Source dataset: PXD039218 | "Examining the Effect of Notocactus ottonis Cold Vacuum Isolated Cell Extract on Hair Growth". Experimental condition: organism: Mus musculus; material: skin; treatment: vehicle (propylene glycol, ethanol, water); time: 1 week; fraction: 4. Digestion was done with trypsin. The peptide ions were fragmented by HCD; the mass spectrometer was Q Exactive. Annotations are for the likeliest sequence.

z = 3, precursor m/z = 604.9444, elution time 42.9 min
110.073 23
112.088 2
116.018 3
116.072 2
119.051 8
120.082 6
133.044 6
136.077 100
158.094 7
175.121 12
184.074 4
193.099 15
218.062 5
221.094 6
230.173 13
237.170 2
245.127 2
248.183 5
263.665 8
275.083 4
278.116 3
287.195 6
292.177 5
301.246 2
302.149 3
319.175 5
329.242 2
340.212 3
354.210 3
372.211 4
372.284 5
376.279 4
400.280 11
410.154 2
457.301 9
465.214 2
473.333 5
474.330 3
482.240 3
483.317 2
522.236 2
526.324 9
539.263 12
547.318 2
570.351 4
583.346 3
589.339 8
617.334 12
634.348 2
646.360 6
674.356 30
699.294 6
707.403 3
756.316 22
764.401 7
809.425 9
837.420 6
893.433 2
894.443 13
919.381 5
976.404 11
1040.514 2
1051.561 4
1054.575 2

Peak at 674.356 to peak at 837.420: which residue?
That is a gap of 163.064, so it matches tyrosine (Y) (residue mass 163.063).

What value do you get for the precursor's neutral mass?
That works out to 1811.811 Da: (m/z − 1.00728) × 3.

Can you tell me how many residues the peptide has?
Residue count: 15.

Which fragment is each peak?
112.09: Imm-R-17 | 133.04: Imm-C(cam) | 136.08: Imm-Y | 158.09: y1-17 | 175.12: y1 | 193.10: GY-28 internal | 218.06: GC(cam) internal | 221.09: GY internal | 230.17: cleaved tag | 245.13: y2-17 | 275.08: GC(cam)G internal | 278.12: GYG internal | 287.20: b1 | 302.15: y3-17 | 319.18: y3 | 372.28: a2 | 400.28: b2 | 457.30: b3 | 465.21: y4-17 | 482.24: y4 | 522.24: y5-17 | 539.26: y5 | 589.34: a4 | 617.33: b4 | 646.36: a5 | 674.36: b5 | 699.29: y6 | 756.32: y7 | 809.43: a6 | 837.42: b6 | 894.44: b7 | 919.38: y8 | 976.40: y9

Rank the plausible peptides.
(tmt)-GLGC(cam)GYGYGC(cam)GYGSR
Estimated probability: 99%
Other possibilities: -

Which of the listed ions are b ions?
b1, b2, b3, b4, b5, b6 and b7.

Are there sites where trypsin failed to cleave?
Missed sites: 0.

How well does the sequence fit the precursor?
m/z (calc) = 604.9380; error = +10.5 ppm.